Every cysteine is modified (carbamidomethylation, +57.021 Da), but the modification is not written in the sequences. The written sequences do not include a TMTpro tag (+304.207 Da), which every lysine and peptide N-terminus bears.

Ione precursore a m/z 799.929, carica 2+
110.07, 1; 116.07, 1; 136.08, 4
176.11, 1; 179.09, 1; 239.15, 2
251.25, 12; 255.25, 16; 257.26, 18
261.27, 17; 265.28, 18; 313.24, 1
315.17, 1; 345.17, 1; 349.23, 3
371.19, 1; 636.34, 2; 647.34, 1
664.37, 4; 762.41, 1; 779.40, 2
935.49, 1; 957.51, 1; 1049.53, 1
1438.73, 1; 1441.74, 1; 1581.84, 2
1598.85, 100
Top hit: MEAALDNYVIR (confidence 0.90)
Molecular formula: C64[13C]7H116N16[15N]2O21S | Theoretical neutral mass: 1597.8459 Da | Bond coverage: 4 of 10 | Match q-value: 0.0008 | Measured neutral mass: 1597.843 Da | Order not fixed by the main ion series: M1-A3, A4-L5, Y8-R11
Fragment ions: {"y5": 664.37, "y6": 779.40, "b3": 636.34, "b6": 935.49, "b7": 1049.53, "y5-NH3": 647.34, "precursor": 1598.85, "imm(Y)": 136.08}

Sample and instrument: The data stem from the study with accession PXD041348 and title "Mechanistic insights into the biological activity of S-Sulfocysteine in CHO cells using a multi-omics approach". organism=Cricetulus griseus. Sample details: run type: fraction series; strain: CHO-K1 GS; material: cells; extract: tryptic peptides, high pH reversed-phase fraction; fraction: fraction 2. Protease for the digest: trypsin. Instrument used: timsTOF Pro.